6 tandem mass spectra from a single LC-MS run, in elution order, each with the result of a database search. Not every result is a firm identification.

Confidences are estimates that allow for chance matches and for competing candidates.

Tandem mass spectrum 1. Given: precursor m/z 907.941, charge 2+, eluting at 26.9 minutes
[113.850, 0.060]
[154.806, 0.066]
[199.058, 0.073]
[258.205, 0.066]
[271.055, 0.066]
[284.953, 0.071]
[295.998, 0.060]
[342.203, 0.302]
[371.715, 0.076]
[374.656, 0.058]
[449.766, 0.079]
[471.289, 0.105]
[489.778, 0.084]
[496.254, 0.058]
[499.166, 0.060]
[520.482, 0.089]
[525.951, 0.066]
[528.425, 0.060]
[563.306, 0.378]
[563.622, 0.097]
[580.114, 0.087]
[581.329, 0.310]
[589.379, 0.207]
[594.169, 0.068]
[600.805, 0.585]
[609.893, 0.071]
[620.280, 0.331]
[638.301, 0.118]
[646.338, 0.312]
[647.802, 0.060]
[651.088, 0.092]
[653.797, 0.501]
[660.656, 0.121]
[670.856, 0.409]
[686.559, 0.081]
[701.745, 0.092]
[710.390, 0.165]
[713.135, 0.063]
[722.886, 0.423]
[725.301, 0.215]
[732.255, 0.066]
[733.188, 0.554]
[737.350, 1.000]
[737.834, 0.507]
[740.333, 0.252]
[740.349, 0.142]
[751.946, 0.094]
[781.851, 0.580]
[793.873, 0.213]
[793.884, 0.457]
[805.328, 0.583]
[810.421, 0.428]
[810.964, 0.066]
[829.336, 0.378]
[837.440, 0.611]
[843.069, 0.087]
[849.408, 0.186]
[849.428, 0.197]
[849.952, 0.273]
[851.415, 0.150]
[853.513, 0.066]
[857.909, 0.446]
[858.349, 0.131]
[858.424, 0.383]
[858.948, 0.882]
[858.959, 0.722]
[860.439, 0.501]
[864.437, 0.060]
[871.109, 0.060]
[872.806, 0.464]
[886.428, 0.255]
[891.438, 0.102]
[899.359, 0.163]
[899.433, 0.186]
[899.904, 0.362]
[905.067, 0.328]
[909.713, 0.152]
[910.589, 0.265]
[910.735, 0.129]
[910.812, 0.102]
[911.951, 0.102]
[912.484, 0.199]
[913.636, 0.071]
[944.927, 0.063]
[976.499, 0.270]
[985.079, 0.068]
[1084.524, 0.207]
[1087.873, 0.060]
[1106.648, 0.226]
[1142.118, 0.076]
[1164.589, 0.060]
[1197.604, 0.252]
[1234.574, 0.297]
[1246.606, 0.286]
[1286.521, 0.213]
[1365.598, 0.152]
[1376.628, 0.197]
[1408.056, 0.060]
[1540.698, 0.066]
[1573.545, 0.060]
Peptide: DILPAAEHQTTS[Phospho]PVQK
Posterior probability: 75%
Other contenders: DILPAAEHQT[Phospho]TSPVQK, probability 10%
Taxon: Homo sapiens
Fragment ions (top candidate): 471.289 = y4 | 638.301 = y5 | 1376.628 = y12 | 737.350 = y13++ | 793.884 = y14++ | 342.203 = b3 | 581.329 = b6 | 1540.698 = b14 | 620.280 = y5-H2O | 1246.606 = b12-H3PO4 | 858.948 = precursor-H3PO4++ | 899.433 = precursor-NH3++

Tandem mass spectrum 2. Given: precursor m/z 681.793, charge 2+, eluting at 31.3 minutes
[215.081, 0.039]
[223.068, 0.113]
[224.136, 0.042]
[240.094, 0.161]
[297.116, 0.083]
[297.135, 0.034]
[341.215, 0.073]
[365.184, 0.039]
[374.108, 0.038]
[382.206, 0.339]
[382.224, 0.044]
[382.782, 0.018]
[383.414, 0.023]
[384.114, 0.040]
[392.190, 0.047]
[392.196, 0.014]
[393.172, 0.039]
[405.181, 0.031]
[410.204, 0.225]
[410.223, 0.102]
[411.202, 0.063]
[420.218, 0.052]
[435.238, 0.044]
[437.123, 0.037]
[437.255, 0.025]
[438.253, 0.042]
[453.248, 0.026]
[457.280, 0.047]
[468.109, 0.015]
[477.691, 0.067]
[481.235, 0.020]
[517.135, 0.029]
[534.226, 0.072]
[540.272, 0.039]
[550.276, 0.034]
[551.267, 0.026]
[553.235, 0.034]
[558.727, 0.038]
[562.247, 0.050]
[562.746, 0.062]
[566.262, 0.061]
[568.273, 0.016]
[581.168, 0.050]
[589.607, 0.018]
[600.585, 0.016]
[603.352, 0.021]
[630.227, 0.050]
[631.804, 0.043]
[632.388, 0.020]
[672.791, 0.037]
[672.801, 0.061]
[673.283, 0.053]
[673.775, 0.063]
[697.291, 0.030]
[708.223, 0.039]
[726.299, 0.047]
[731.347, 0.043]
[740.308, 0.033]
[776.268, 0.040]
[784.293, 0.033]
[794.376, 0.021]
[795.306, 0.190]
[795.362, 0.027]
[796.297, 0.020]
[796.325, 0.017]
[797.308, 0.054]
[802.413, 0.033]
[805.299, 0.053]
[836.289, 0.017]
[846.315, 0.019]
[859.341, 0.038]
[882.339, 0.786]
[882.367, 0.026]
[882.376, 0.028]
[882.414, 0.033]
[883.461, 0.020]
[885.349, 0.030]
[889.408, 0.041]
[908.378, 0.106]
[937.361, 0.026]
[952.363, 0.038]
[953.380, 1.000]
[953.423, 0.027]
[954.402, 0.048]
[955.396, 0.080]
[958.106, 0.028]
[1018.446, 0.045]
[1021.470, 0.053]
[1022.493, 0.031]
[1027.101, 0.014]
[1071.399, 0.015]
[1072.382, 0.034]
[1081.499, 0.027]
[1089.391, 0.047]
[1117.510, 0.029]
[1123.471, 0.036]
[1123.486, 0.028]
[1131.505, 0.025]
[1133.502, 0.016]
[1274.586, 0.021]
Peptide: [Gln->pyro-Glu]-QQGLASY[Phospho]DYVR
Posterior probability: 90%
Other contenders: [Gln->pyro-Glu]-QQGLASYDY[Phospho]VR, probability 10%
Molecular formula: C57H84N15O22P
Taxon: Homo sapiens
Fragment ions (top candidate): 437.255 = y3 | 795.306 = y5 | 882.339 = y6 | 953.380 = y7 | 1123.486 = y9 | 562.247 = y9++ | 240.094 = b2 | 297.116 = b3 | 410.204 = b4 | 481.235 = b5 | 568.273 = b6 | 1089.391 = b9 | 420.218 = y3-NH3 | 553.235 = y9-H2O++ | 223.068 = b2-NH3 | 392.190 = b4-H2O | 393.172 = b4-NH3 | 1071.399 = b9-H2O | 1072.382 = b9-NH3 | 382.206 = a4 | 453.248 = a5 | 672.791 = precursor-H2O++ | 673.283 = precursor-NH3++ | 517.135 = int ASY[Phospho]D | 562.746 = y9++ M+1

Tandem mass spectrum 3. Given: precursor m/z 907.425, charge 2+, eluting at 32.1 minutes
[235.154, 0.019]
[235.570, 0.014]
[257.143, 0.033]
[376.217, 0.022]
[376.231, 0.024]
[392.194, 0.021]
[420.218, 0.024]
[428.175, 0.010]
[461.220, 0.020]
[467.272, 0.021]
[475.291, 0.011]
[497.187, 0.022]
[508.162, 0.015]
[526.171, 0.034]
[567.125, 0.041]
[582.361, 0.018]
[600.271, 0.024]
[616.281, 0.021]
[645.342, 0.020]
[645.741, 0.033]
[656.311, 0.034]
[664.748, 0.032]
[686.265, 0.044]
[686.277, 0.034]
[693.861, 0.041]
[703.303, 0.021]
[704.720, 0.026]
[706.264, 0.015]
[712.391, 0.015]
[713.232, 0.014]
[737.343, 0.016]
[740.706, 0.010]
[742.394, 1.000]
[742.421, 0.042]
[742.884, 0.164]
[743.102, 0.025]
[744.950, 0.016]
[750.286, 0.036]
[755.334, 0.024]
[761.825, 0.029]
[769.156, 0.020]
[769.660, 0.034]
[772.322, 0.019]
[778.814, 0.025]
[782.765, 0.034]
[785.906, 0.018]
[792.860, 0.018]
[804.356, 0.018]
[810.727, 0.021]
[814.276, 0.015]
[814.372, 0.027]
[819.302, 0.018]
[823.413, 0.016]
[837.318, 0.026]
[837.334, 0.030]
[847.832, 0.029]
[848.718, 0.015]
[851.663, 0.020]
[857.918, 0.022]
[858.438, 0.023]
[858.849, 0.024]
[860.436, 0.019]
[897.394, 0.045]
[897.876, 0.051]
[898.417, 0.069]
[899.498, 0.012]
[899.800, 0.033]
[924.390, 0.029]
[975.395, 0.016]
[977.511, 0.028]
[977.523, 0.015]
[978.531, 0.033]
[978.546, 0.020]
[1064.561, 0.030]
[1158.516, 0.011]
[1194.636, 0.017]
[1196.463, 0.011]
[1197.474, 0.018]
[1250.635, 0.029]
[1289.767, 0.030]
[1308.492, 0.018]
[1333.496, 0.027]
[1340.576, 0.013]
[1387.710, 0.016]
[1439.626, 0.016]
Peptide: Y[Phospho]SPPPQSPELYVAASK
Posterior probability: 98%
Molecular formula: C80H121N18O28P
Taxon: Homo sapiens
Fragment ions: 376.217 = y4 | 475.291 = y5 | 977.523 = y9 | 1064.561 = y10 | 645.342 = y12++ | 693.861 = y13++ | 742.394 = y14++ | 785.906 = y15++ | 750.286 = b6 | 837.318 = b7 | 819.302 = b7-H2O | 858.438 = precursor-H3PO4++ | 898.417 = precursor-H2O++

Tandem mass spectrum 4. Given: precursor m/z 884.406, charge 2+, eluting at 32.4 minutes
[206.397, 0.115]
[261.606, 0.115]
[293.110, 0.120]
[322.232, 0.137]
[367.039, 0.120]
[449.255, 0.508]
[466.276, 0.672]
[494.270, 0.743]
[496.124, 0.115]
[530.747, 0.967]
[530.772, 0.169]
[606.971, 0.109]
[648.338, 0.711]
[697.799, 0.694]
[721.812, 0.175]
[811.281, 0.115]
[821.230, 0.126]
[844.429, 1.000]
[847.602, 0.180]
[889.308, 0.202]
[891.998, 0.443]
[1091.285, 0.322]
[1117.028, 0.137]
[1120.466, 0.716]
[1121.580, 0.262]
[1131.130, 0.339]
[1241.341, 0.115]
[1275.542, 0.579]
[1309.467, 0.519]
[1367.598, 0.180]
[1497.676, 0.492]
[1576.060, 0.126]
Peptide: ALATHPGISFY[Phospho]EEPR
Posterior probability: 55%
Fragment ions: 1120.466 = y8 | 494.270 = b5 | 648.338 = b7 | 1367.598 = b12 | 697.799 = y11-NH3++ | 466.276 = a5

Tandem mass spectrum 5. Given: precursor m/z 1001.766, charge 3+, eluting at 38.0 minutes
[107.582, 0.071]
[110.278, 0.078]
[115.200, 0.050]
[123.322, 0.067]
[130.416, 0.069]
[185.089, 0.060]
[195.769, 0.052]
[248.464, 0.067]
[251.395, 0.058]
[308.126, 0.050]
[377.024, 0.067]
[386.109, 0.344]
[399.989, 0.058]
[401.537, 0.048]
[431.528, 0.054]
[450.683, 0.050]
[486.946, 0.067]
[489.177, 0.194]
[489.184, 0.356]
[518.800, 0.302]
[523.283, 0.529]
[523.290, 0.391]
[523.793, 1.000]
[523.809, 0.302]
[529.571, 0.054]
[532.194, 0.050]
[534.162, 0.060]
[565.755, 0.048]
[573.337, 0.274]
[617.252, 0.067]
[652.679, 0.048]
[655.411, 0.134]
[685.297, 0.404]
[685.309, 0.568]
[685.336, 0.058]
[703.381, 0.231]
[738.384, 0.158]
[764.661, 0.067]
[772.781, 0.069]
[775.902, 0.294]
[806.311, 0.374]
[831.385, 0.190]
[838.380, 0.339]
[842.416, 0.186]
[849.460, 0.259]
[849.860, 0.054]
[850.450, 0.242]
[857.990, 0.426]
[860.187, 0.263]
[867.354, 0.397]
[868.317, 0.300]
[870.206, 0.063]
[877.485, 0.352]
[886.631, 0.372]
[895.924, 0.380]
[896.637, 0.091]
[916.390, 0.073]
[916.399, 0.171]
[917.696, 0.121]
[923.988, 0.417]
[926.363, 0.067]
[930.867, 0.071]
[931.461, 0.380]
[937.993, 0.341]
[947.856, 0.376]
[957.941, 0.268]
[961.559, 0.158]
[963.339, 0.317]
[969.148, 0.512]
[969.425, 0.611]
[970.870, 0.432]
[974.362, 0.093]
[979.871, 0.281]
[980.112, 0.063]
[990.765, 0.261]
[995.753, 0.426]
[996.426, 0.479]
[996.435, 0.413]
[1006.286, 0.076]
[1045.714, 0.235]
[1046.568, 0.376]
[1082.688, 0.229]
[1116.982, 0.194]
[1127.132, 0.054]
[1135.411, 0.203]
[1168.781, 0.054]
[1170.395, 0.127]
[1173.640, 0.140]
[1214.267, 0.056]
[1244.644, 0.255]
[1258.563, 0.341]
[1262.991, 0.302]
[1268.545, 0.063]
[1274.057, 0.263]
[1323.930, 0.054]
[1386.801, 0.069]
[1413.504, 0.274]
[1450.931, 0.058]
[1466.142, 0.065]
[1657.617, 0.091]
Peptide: TEEEPVSGSSGSWDQS[Phospho]SQPVFENVNVK
Posterior probability: 30%
Other contenders: TEEEPVSGSS[Phospho]GSWDQSSQPVFENVNVK, probability 15%; TEEEPVSGSSGS[Phospho]WDQSSQPVFENVNVK, probability 15%; TEEEPVSGSSGSWDQSS[Phospho]QPVFENVNVK, probability 15%
Fragment ions (top candidate): 573.337 = y5 | 849.460 = y7 | 523.290 = y9++ | 1173.640 = y10 | 489.184 = b4 | 685.309 = b6 | 916.390 = b9 | 995.753 = precursor-H2O+++

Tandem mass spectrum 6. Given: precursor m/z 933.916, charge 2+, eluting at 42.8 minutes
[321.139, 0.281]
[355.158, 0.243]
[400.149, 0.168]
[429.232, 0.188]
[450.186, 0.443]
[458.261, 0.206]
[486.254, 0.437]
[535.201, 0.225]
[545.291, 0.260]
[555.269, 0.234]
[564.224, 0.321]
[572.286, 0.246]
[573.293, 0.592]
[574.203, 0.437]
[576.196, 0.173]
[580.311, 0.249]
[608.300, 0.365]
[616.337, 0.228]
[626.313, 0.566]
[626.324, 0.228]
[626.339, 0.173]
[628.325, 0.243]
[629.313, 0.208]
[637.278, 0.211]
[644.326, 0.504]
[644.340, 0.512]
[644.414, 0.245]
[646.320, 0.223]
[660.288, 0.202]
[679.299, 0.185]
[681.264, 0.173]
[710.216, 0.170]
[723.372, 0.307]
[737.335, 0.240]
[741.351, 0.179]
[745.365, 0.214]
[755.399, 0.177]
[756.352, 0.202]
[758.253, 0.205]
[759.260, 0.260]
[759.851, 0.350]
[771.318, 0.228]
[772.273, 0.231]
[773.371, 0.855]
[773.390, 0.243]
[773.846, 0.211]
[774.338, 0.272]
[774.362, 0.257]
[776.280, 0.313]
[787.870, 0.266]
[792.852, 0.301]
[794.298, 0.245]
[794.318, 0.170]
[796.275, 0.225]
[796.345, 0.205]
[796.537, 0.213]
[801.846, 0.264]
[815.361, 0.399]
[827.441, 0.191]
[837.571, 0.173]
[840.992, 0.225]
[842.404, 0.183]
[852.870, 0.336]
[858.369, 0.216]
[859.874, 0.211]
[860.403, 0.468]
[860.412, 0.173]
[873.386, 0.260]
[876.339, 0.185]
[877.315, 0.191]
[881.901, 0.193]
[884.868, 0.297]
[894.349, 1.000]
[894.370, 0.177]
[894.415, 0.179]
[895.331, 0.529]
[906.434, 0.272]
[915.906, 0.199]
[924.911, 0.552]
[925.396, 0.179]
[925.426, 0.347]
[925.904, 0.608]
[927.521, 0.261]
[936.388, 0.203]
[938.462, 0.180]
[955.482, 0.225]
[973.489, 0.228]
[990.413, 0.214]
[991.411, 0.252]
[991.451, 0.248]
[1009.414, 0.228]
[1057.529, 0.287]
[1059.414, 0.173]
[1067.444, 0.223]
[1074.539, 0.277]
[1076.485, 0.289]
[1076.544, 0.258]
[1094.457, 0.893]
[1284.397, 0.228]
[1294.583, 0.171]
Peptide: SGLSDLAESLTNDNETNS
Posterior probability: 99%
Molecular formula: C73H119N21O36
Taxon: Homo sapiens
Fragment ions: 321.139 = y3 | 450.186 = y4 | 564.224 = y5 | 894.349 = y8 | 1094.457 = y10 | 573.293 = b6 | 644.326 = b7 | 773.371 = b8 | 860.403 = b9 | 973.489 = b10 | 1074.539 = b11 | 776.280 = y7-NH3 | 876.339 = y8-H2O | 877.315 = y8-NH3 | 990.413 = y9-NH3 | 626.313 = b7-H2O | 842.404 = b9-H2O | 955.482 = b10-H2O | 616.337 = a7 | 924.911 = precursor-H2O++ | 925.396 = precursor-NH3++ | 991.411 = y9-NH3 M+1

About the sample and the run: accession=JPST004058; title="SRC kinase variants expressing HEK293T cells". Taxon: Homo sapiens. Cleavage enzyme: trypsin.